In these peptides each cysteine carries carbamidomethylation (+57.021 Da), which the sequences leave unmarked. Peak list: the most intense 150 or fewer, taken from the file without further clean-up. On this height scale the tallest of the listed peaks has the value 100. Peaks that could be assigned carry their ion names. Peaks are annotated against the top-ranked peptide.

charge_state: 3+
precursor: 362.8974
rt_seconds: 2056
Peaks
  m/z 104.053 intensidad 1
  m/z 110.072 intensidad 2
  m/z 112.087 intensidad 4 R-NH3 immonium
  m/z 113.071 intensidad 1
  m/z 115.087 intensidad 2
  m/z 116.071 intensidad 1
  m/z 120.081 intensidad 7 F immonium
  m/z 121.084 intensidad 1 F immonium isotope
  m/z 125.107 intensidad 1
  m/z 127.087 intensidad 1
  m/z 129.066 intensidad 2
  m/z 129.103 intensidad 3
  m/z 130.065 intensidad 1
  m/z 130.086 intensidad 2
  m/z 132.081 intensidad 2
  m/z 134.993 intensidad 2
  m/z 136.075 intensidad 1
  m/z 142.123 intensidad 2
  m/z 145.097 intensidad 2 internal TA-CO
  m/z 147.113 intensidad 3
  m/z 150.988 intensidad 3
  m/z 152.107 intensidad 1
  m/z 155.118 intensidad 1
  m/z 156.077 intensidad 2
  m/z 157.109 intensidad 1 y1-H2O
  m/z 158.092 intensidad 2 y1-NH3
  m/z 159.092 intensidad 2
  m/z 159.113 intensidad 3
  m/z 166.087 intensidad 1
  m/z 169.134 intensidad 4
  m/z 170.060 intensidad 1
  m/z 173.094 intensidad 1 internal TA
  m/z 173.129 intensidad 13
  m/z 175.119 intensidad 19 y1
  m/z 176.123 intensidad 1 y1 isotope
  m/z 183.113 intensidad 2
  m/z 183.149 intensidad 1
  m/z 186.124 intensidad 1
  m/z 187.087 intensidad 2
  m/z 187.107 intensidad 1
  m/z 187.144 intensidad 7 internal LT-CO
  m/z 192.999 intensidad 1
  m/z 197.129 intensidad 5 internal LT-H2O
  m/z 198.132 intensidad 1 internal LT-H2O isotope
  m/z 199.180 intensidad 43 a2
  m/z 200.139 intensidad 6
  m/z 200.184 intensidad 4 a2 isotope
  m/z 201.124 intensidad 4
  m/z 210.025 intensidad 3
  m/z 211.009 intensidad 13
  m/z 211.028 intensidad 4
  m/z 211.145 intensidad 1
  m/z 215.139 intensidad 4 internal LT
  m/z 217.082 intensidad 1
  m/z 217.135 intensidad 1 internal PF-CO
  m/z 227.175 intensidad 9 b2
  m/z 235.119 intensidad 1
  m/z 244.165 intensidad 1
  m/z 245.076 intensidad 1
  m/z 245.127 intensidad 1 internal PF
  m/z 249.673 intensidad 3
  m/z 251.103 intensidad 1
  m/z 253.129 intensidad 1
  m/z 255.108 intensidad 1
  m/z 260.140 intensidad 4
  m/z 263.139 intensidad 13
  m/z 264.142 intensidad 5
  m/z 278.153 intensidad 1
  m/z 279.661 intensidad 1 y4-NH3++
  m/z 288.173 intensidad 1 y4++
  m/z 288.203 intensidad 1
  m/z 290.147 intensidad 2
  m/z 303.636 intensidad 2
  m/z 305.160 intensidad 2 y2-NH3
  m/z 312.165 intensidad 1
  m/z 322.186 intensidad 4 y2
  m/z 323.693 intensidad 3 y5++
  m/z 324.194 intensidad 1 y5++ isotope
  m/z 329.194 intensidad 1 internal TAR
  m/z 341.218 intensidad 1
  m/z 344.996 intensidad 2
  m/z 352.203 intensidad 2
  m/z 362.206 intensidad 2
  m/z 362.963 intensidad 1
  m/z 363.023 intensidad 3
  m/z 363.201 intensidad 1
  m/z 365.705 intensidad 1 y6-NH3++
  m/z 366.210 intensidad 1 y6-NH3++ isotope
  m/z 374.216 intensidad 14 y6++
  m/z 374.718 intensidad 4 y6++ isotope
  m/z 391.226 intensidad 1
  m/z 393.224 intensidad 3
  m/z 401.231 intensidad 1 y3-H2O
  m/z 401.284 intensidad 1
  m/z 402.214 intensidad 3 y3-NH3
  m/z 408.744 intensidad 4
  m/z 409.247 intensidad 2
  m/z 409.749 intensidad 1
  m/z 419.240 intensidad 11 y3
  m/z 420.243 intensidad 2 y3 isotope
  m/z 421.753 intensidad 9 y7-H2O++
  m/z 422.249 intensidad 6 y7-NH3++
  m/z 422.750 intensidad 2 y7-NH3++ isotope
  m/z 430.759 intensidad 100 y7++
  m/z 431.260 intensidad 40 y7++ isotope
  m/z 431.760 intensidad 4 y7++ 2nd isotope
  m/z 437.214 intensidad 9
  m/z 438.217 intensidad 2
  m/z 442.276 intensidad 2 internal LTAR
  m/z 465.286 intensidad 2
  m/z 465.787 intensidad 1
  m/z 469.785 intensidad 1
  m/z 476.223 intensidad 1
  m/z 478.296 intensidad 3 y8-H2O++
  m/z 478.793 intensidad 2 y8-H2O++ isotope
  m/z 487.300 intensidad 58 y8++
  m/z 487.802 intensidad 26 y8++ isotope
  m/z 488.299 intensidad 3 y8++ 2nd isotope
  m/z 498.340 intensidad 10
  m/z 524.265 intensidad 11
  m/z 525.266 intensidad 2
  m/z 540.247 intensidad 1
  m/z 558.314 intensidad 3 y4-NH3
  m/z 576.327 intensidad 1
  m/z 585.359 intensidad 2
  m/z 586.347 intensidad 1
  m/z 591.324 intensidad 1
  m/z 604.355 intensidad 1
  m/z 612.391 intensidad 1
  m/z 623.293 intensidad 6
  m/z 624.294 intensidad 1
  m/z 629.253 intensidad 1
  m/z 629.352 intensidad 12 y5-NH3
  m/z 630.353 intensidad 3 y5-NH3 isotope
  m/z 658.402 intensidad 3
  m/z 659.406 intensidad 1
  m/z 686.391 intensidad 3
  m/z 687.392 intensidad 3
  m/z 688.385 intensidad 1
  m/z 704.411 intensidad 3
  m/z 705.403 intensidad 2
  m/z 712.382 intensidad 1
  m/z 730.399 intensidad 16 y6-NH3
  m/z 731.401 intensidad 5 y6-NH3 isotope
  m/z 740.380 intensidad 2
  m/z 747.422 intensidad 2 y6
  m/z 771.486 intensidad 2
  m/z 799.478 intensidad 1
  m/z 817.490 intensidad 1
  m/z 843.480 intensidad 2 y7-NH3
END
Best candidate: IILTARPFR
ID confidence: very strong
Modified residues: none
Formula: C51H87N15O11
Mass error: -0.5 ppm
Cleavages seen: 8 of 8
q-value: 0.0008
Protein's organism: Homo sapiens
Neutral mass: 1085.670 Da
Residues the ladder does not order: none

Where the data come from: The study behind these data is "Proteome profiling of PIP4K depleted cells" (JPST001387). The analysed material came from Homo sapiens. Digestion protease: trypsin. Spectra from Q Exactive.